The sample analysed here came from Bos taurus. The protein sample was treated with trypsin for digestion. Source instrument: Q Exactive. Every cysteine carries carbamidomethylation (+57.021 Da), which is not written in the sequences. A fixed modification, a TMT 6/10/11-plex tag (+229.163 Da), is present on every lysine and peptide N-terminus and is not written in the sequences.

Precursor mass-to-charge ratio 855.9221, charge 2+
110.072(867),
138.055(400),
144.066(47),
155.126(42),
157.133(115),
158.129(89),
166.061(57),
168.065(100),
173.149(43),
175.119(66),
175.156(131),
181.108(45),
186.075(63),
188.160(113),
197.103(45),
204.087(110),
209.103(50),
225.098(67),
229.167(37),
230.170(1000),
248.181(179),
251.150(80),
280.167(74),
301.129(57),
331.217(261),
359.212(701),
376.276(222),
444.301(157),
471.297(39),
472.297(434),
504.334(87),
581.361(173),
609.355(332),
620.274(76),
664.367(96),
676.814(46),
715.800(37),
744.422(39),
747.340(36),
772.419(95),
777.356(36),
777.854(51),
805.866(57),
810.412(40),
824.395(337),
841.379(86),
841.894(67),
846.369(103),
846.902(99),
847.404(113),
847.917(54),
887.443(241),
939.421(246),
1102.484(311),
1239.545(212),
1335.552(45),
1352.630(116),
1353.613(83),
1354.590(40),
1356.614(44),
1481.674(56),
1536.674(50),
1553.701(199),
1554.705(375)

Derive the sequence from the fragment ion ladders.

Precursor at m/z 855.9221 and 2+, hence neutral mass 1709.830 Da.

y series from the C-terminal end, starting value H2O + H+ (19.018):
y1 376.276: +357.258 = K(+229.16)
y2 504.334: +128.058 = Q
y3 664.367: +160.033 = C(+57.02)
y4 824.395: +160.028 = C(+57.02)
y5 939.421: +115.026 = D
y6 1102.484: +163.063 = Y
y7 1239.545: +137.061 = H
y8 1352.630: +113.085 = L/I
From the final y ion to the full peptide (MH+): 358.21 = E with the terminal +229.16

We read the b series from the N-terminus, starting from a proton (1.007):
b1 359.212: +358.205 = E with the terminal +229.16
b2 472.297: +113.085 = L/I
b3 609.355: +137.058 = H
b4 772.419: +163.064 = Y
b5 887.443: +115.024 = D
b? 1335.552: +448.109 = a stretch of undetermined residues
End of the b ladder to MH+ - H2O: 357.27 = K(+229.16)

Assigned peptide ELHYDCCQK, theoretical mass 1709.827 Da. The ladders do not distinguish L from I.

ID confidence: 0.99
Labelled peaks: 376.276 is y1; 504.334 is y2; 664.367 is y3; 824.395 is y4; 939.421 is y5; 1102.484 is y6; 1239.545 is y7; 620.274 is y7++; 1352.630 is y8; 676.814 is y8++; 359.212 is b1; 472.297 is b2; 609.355 is b3; 772.419 is b4; 887.443 is b5; 1335.552 is b8; 331.217 is a1; 444.301 is a2; 581.361 is a3; 744.422 is a4; 847.404 is prec-NH3++; 251.150 is LH internal; 301.129 is HY internal; 110.072 is immonium H; 230.170 is whole tag